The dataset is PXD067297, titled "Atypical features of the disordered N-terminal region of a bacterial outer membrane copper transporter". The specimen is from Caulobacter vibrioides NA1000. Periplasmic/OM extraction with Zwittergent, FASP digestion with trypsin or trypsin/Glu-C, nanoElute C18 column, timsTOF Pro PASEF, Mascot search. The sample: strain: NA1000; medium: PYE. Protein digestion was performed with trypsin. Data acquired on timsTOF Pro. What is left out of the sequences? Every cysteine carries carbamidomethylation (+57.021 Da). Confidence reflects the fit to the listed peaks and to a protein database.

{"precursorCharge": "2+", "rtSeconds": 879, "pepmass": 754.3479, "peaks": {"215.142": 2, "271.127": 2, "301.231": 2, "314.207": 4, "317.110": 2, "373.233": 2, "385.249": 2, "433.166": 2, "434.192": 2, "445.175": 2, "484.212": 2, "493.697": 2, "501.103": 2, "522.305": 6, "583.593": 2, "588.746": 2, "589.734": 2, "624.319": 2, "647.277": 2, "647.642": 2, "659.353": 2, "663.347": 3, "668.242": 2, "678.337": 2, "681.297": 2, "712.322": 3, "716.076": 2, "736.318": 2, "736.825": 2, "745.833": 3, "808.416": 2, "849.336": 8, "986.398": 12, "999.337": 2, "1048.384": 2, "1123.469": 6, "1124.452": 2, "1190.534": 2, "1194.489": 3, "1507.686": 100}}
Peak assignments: 1507.686 precursor, 986.398 y8, 849.336 y7, 1123.469 y9, 522.305 b5, 314.207 b3, 1194.489 y10, 745.833 precursor-NH3++, 647.277 y11++, 659.353 b6, 215.142 b2, 493.697 y8++, 681.297 b12++, 385.249 b4, 434.192 y4, 588.746 y10-H2O++
Shortlist:
- TLVAHHWDNDGDK: secure, 99%
Modifications: none; Theoretical neutral mass: 1506.6852 Da; Matched intensity: 77%; Cleavages seen: 7 of 12; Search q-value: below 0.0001; Protein match: Ceramide hydroxylase (cerH, A0A0H3C677); Position in protein: 245-257; Measured neutral mass: 1506.681 Da; Order taken from the database: T1-L2, W7-N9, D10-D12